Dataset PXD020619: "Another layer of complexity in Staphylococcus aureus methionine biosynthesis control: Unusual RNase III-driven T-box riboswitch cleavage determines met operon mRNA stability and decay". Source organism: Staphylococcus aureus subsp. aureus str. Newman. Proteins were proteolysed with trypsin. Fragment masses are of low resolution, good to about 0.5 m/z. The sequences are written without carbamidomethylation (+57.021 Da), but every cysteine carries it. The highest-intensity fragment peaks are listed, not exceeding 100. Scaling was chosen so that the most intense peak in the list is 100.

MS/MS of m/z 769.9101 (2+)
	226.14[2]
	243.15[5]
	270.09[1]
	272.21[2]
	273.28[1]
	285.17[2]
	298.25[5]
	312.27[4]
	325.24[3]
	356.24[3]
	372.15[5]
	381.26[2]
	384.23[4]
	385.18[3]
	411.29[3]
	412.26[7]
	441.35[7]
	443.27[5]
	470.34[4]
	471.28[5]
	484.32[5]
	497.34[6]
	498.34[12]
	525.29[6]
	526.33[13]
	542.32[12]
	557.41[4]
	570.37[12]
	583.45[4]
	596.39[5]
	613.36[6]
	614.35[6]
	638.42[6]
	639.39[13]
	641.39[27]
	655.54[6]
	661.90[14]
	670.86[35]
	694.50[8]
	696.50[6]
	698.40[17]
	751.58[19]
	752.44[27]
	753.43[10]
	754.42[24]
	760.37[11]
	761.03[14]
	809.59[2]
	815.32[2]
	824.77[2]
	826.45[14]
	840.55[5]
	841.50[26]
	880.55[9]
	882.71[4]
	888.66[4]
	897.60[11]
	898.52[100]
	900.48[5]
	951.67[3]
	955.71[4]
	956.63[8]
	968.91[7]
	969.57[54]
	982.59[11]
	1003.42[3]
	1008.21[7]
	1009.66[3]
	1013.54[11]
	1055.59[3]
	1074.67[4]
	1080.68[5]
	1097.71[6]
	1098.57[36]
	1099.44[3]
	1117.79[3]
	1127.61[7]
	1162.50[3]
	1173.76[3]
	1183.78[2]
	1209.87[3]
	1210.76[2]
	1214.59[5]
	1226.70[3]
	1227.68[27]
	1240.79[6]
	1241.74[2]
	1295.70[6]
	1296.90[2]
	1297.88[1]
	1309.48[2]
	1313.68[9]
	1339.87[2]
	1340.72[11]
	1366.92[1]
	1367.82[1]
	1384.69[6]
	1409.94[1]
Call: VVLEEAGSDLNSVAK[+8.0142] [confident]
Mods: a heavy SILAC label on K15 | Chemical formula: C59[13C]6H111N15[15N]2O25 | Theoretical neutral mass: 1537.8079 Da | Precursor mass error: -1.5 ppm | Bond coverage: 13 of 14 | Protein's organism: Staphylococcus aureus | Measured neutral mass: 1537.806 Da | Order not fixed by the main ion series: none
Explained peaks:
y2 226.14
b3 312.27
y3 325.24
y4 412.26
b4 441.35
y5 526.33
a5 542.32
b5 570.37
a6 613.36
y6 639.39
b6 641.39
y13-H2O(2+) 661.90
y13(2+) 670.86
b7 698.40
y7 754.42
prec-H2O(2+) 761.03
y8 841.50
y9-H2O 880.55
y9 898.52
b9 900.48
y10 969.57
b10 1013.54
y11 1098.57
y11+i 1099.44
b11 1127.61
b12 1214.59
y12 1227.68
b13-H2O 1295.70
b13-H2O+i 1296.90
b13 1313.68
y13 1340.72
b14 1384.69